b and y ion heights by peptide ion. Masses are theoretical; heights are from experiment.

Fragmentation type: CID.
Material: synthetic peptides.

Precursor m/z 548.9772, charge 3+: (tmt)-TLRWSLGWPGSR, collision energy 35
• 615.35; 100 [b8++]
• 416.23; 62 [y4+]
• 735.91; 56 [b11++]
• 601.31; 53 [y10++]
• 659.33; 48 [y6+]
• 692.39; 42 [b10++]
• 300.71; 31 [b3++]
• 522.31; 27 [b7++]
• 523.26; 16 [y9++]
• 602.30; 16 [y5+]
• 1045.52; 14 [y9+]
• 772.41; 13 [y7+]
• 493.80; 11 [b6++]
• 175.12; 10 [y1+]
• 437.26; 10 [b5++]
• 444.30; 9 [b2+]
• 859.44; 9 [y8+]
• 657.86; 7 [y11++]
• 663.88; 7 [b9++]
• 331.22; 6 [b1+]
• 208.62; 5 [y4++]
• 1043.62; 5 [b7+]
• 319.17; 4 [y3+]
• 393.74; 4 [b4++]
• 600.40; 4 [b3+]
• 1229.70; 4 [b8+]
• 301.66; 3 [y5++]
• 386.71; 2 [y7++]
• 986.60; 2 [b6+]
• 262.15; 1 [y2+]
• 330.17; 1 [y6++]
• 430.22; 1 [y8++]
• 873.51; 1 [b5+]

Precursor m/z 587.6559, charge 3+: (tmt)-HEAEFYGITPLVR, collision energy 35
• 532.26; 100 [b7++]
• 755.48; 61 [y7+]
• 422.21; 53 [b5++]
• 484.32; 42 [y4+]
• 503.75; 42 [b6++]
• 639.32; 26 [b9++]
• 843.42; 21 [b5+]
• 698.46; 16 [y6+]
• 459.77; 13 [y8++]
• 533.31; 12 [y9++]
• 696.35; 11 [b4+]
• 567.31; 10 [b3+]
• 918.54; 10 [y8+]
• 348.68; 9 [b4++]
• 793.92; 5 [b12++]
• 1063.50; 5 [b7+]
• 293.19; 3 [y5++]
• 697.87; 3 [y12++]
• 242.67; 2 [y4++]
• 284.16; 2 [b3++]
• 496.27; 2 [b2+]
• 744.39; 2 [b11++]
• 1006.48; 2 [b6+]
• 1065.61; 2 [y9+]
• 175.12; 1 [y1+]
• 349.73; 1 [y6++]
• 387.27; 1 [y3+]

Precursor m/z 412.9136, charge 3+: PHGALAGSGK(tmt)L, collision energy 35
• 553.32; 100 [b10++]
• 363.18; 61 [b4+]
• 345.72; 23 [y5++]
• 374.69; 23 [b9++]
• 547.30; 16 [b6+]
• 317.21; 14 [y4++]
• 546.38; 13 [y3+]
• 489.36; 11 [y2+]
• 473.30; 8 [y8++]
• 604.32; 8 [b7+]
• 132.10; 7 [y1+]
• 273.69; 6 [y3++]
• 501.81; 6 [y9++]
• 381.24; 5 [y6++]
• 476.26; 5 [b5+]
• 302.66; 3 [b7++]
• 691.35; 3 [b8+]
• 235.12; 1 [b2+]
• 245.18; 1 [y2++]
• 437.78; 1 [y7++]
• 633.41; 1 [y4+]

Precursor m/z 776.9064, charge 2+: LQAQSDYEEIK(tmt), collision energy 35
• 376.28; 100 [y1+]
• 656.34; 49 [y9++]
• 1112.57; 47 [y7+]
• 747.45; 44 [y4+]
• 618.40; 43 [y3+]
• 489.36; 36 [y2+]
• 1311.66; 35 [y9+]
• 910.51; 34 [y5+]
• 1177.54; 33 [b10+]
• 1025.54; 22 [y6+]
• 643.30; 15 [b6+]
• 242.15; 12 [b2+]
• 1240.63; 12 [y8+]
• 806.37; 11 [b7+]
• 935.41; 9 [b8+]
• 1064.45; 9 [b9+]
• 313.19; 8 [b3+]
• 720.36; 7 [y10++]
• 441.25; 6 [b4+]
• 528.28; 6 [b5+]
• 620.82; 6 [y8++]
• 556.79; 5 [y7++]
• 513.27; 3 [y6++]
• 455.76; 2 [y5++]

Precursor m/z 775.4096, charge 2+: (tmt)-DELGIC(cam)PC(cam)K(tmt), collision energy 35
• 633.36; 100 [y3+]
• 793.39; 73 [y4+]
• 757.43; 72 [b5+]
• 963.50; 57 [y6+]
• 644.35; 54 [b4+]
• 474.24; 53 [b2+]
• 917.46; 48 [b6+]
• 587.32; 40 [b3+]
• 1076.58; 35 [y7+]
• 345.20; 32 [b1+]
• 376.28; 26 [y1+]
• 1205.62; 19 [y8+]
• 906.47; 14 [y5+]
• 536.31; 8 [y2+]
• 1174.54; 7 [b8+]
• 1014.51; 2 [b7+]

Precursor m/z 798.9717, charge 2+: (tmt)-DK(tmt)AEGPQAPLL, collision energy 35
• 628.36; 100 [b8++]
• 733.42; 86 [b10++]
• 592.84; 61 [b7++]
• 1255.70; 40 [b8+]
• 902.53; 24 [b4+]
• 676.88; 18 [b9++]
• 342.24; 13 [y3+]
• 1184.67; 12 [b7+]
• 345.20; 11 [b1+]
• 959.56; 11 [b5+]
• 480.28; 7 [b5++]
• 695.41; 6 [y7+]
• 773.49; 6 [b3+]
• 1252.75; 6 [y10+]
• 702.46; 5 [b2+]
• 413.28; 4 [y4+]
• 528.81; 3 [b6++]
• 638.39; 3 [y6+]
• 1056.61; 1 [b6+]

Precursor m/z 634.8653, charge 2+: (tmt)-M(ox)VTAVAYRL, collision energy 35
• 569.32; 100 [b8++]
• 747.43; 44 [b5+]
• 892.53; 44 [y8+]
• 793.46; 42 [y7+]
• 818.46; 37 [b6+]
• 377.21; 23 [b1+]
• 692.41; 23 [y6+]
• 648.36; 15 [b4+]
• 522.30; 13 [y4+]
• 577.32; 13 [b3+]
• 476.27; 12 [b2+]
• 981.53; 12 [b7+]
• 451.27; 5 [y3+]
• 288.20; 4 [y2+]

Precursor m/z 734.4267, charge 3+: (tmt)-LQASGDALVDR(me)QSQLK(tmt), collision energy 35
• 700.92; 100 [y10++]
• 801.43; 94 [b6+]
• 501.82; 87 [y6++]
• 930.01; 47 [y15++]
• 1199.65; 41 [b10+]
• 865.98; 36 [y14++]
• 704.45; 35 [y4+]
• 830.46; 28 [y13++]
• 376.28; 25 [y1+]
• 985.55; 24 [b8+]
• 471.31; 22 [b2+]
• 872.47; 21 [b7+]
• 343.25; 18 [b1+]
• 856.96; 18 [b14++]
• 913.50; 18 [b15++]
• 832.51; 17 [y5+]
• 489.36; 16 [y2+]
• 542.35; 14 [b3+]
• 686.40; 13 [b5+]
• 1084.62; 13 [b9+]
• 617.42; 10 [y3+]
• 685.39; 10 [b11++]
• 629.38; 9 [b4+]
• 1002.63; 7 [y6+]
• 749.41; 6 [b12++]
• 559.33; 5 [y7++]
• 758.44; 5 [y11++]
• 786.95; 5 [y12++]
• 665.41; 4 [y9++]
• 792.93; 4 [b13++]
• 608.86; 3 [y8++]
• 1216.72; 3 [y8+]
• 1117.65; 2 [y7+]
• 1400.84; 2 [y10+]

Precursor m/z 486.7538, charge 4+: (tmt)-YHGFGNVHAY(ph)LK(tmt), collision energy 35
• 707.86; 100 [y10++]
• 605.81; 96 [y8++]
• 402.22; 79 [y4++]
• 606.81; 74 [b9++]
• 265.65; 64 [b2++]
• 679.35; 58 [y9++]
• 571.29; 43 [b8++]
• 376.28; 40 [y1+]
• 294.16; 39 [b3++]
• 470.75; 35 [y5++]
• 530.29; 35 [b2+]
• 381.20; 32 [b8+++]
• 502.76; 32 [b7++]
• 393.23; 28 [b1+]
• 453.23; 26 [b6++]
• 732.39; 23 [y3+]
• 587.31; 20 [b3+]
• 803.43; 19 [y4+]
• 404.88; 17 [b9+++]
• 1004.52; 16 [b7+]
• 472.24; 12 [y10+++]
• 367.69; 10 [b4++]
• 396.21; 9 [b5++]
• 489.36; 8 [y2+]
• 577.30; 7 [y7++]
• 734.38; 6 [b4+]
• 520.28; 5 [y6++]
• 728.32; 5 [b10++]
• 517.93; 4 [y11+++]
• 523.58; 4 [b11+++]
• 366.70; 3 [y3++]
• 784.87; 2 [b11++]
• 905.45; 2 [b6+]
• 940.49; 2 [y5+]

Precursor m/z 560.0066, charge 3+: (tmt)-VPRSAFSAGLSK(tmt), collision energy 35
• 675.39; 100 [y11++]
• 463.31; 94 [y2+]
• 633.41; 59 [y4+]
• 608.36; 39 [b10++]
• 523.30; 37 [b8++]
• 376.28; 34 [y1+]
• 329.24; 30 [b1+]
• 551.81; 29 [b9++]
• 704.45; 25 [y5+]
• 651.87; 23 [b11++]
• 487.78; 21 [b7++]
• 576.39; 21 [y3+]
• 791.48; 21 [y6+]
• 444.27; 14 [b6++]
• 291.70; 10 [b3++]
• 505.30; 9 [y8++]
• 548.81; 7 [y9++]
• 469.78; 6 [y7++]
• 1102.62; 6 [b9+]
• 335.22; 5 [b4++]
• 288.70; 4 [y3++]
• 887.53; 4 [b6+]
• 938.55; 4 [y7+]
• 370.73; 3 [b5++]
• 396.24; 3 [y6++]
• 426.29; 3 [b2+]
• 740.46; 3 [b5+]
• 974.56; 3 [b7+]
• 1009.59; 3 [y8+]
• 1096.62; 3 [y9+]
• 188.64; 2 [y1++]
• 626.86; 2 [y10++]
• 1045.60; 2 [b8+]
• 1302.74; 2 [b11+]
• 1215.70; 1 [b10+]

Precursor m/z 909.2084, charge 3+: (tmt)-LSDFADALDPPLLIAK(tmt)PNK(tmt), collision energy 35
• 775.02; 100 [y10++]
• 1177.59; 35 [b9+]
• 587.37; 12 [y3+]
• 878.45; 8 [b6+]
• 1070.13; 6 [b16++]
• 545.31; 5 [b3+]
• 1015.67; 5 [y5+]
• 924.59; 3 [y13++]
• 944.63; 3 [y4+]
• 1062.57; 3 [b8+]
• 1091.16; 3 [y16++]
• 1128.75; 3 [y6+]
• 1241.83; 3 [y7+]
• 376.28; 2 [y1+]
• 472.82; 2 [y4++]
• 508.34; 2 [y5++]
• 726.49; 2 [y9++]
• 763.42; 2 [b5+]
• 832.53; 2 [y11++]
• 949.48; 2 [b7+]
• 564.88; 1 [y6++]
• 621.42; 1 [y7++]
• 692.38; 1 [b4+]
• 1549.02; 1 [y10+]